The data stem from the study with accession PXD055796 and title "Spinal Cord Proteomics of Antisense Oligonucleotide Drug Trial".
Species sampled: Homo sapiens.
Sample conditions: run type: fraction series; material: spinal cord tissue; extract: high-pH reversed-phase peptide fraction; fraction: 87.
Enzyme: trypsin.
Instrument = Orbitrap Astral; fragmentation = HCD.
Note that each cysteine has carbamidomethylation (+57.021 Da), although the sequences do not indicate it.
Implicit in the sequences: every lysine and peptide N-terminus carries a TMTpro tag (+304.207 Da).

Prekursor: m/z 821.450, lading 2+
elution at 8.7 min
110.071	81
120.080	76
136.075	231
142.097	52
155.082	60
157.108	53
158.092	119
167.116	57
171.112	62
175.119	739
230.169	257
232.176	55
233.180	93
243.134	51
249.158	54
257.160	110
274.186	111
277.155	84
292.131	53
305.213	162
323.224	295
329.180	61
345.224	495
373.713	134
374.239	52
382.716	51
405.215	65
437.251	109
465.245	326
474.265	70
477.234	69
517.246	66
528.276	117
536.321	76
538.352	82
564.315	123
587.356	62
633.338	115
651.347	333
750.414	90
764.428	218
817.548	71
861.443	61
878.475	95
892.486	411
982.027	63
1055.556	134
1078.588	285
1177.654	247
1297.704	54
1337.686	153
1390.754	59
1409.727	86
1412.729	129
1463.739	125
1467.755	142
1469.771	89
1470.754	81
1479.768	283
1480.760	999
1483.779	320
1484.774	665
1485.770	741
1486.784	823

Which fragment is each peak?
m/z 175.119: y1
m/z 274.186: y2
m/z 345.224: y3
m/z 474.265: y4
m/z 587.356: y5
m/z 750.414: y6
m/z 878.475: y7
m/z 1078.588: y9
m/z 1177.654: y10
m/z 465.245: b1
m/z 564.315: b2
m/z 651.347: b3
m/z 764.428: b4
m/z 892.486: b5
m/z 1055.556: b6
m/z 157.108: y1-H2O
m/z 158.092: y1-NH3
m/z 257.160: y2-NH3
m/z 861.443: y7-NH3
m/z 633.338: b3-H2O
m/z 437.251: a1
m/z 536.321: a2
m/z 171.112: internal AV
m/z 243.134: internal LE
m/z 249.158: internal YL-CO
m/z 277.155: internal YL
m/z 292.131: internal QY
m/z 329.180: internal SIQ
m/z 405.215: internal IQY
m/z 477.234: internal YLEA
m/z 136.075: immonium Y
m/z 305.213: cleaved tag

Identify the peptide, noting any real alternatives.
CVSIQYLEAVR (prob. 0.99)